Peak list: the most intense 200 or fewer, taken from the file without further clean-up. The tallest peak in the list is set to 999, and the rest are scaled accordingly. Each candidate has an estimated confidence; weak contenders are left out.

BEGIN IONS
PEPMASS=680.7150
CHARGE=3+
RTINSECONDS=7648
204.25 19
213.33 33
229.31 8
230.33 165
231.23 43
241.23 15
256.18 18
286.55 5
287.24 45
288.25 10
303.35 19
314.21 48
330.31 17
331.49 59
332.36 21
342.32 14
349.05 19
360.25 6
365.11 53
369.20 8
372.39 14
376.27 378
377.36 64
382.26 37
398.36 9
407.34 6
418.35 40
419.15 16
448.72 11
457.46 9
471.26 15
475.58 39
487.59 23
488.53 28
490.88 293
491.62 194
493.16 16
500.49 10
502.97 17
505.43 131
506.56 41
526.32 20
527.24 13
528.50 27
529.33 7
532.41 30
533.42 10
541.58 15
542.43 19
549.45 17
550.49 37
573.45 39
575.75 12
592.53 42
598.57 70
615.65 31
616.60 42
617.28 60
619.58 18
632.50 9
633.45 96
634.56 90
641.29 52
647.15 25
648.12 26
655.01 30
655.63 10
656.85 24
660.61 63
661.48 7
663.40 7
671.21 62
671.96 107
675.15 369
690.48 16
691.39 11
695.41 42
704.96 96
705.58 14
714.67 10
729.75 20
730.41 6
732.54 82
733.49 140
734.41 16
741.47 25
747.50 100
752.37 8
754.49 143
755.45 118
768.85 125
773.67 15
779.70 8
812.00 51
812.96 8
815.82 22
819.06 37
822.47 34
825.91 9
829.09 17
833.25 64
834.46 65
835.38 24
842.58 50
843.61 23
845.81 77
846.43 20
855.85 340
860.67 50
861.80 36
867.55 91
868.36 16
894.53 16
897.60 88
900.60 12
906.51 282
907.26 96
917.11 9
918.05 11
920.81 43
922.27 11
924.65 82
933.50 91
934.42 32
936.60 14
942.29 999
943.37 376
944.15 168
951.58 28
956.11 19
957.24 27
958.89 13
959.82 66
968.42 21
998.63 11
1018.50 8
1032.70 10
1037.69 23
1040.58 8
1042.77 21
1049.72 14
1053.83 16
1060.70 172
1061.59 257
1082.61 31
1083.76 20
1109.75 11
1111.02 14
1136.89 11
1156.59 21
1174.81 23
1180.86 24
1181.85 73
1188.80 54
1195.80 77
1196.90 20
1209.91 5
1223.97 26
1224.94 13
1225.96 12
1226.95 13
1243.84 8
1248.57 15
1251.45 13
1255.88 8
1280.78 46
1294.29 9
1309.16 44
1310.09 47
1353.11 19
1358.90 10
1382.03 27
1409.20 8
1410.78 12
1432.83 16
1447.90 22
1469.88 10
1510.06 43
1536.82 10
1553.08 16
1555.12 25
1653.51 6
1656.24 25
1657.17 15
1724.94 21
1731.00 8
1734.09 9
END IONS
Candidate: (+229.16)-TSGGQSLAELIVQEK(+229.16) and a sodium ion in place of a proton (+21.982 Da), position not fixed by the fragments (0.90)
Protein: Myosin-binding protein C, cardiac-type (Mybpc3, O70468)
Fragment assignments:
y1 376.27
precursor-H2O^3+ 675.15
y14^2+ 855.85
y2 505.43
b13^2+ 768.85
b6 747.50
y3 633.45
y4 732.54
b10 1195.80
b10^2+ 598.57
b14^2+ 833.25
y1 M+1 377.36
b5 660.61
y13^2+ 812.00
b7 860.67
y2 M+1 506.56
b2 418.35
b9 1082.61
b4 532.41
b11^2+ 655.01
y8 1180.86
b10 M+1 1196.90
b9 M+1 1083.76
b4 M+1 533.42
b5 M+1 661.48

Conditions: The origin of the sample is Mus musculus. Recorded for this sample: strain: Diversity Outbred; material: heart; mixed in run: 10 mice of ages 6, 12 and 18 months, both sexes. Enzyme: trypsin. The fragmentation method was CID, and the measurements were made on Orbitrap Fusion. Fragment m/z values are accurate only to about 0.5.